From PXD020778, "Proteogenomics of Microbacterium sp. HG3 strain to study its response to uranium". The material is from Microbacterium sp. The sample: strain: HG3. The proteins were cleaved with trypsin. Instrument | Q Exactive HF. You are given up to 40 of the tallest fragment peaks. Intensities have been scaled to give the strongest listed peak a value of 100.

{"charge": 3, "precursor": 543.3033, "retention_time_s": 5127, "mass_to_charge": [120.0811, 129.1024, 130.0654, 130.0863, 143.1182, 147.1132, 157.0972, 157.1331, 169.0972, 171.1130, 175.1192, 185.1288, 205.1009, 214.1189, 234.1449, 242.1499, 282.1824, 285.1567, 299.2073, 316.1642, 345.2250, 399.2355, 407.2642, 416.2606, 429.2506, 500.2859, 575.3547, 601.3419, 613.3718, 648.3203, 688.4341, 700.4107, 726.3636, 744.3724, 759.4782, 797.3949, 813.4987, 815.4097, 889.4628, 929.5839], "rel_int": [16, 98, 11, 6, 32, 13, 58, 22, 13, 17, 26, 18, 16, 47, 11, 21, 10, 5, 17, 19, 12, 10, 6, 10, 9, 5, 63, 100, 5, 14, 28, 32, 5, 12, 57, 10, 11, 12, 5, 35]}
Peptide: TMAQVAAAALVGGAAGIR (90%)
Monoisotopic mass: 1626.8876 Da; Error: +0.3 ppm; Explained intensity: 31%; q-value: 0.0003
Assignments:
y1: 175.1192
a2: 205.1009
internal VAA: 242.1499
internal AAAA: 285.1567
y3: 345.2250
y4-NH3: 399.2355
y4: 416.2606
y7: 601.3419
y8: 700.4107
b8-H2O: 726.3636
b8: 744.3724
b9-H2O: 797.3949
y9: 813.4987
b9: 815.4097
Apparently also in the isolation window: GVGLALPAFIK, charge 2, m/z 543.34; its peaks: y1 147.1132, b2 157.0972, b3 214.1189, y3 407.2642, y5 575.3547, y7 759.4782, y9 929.5839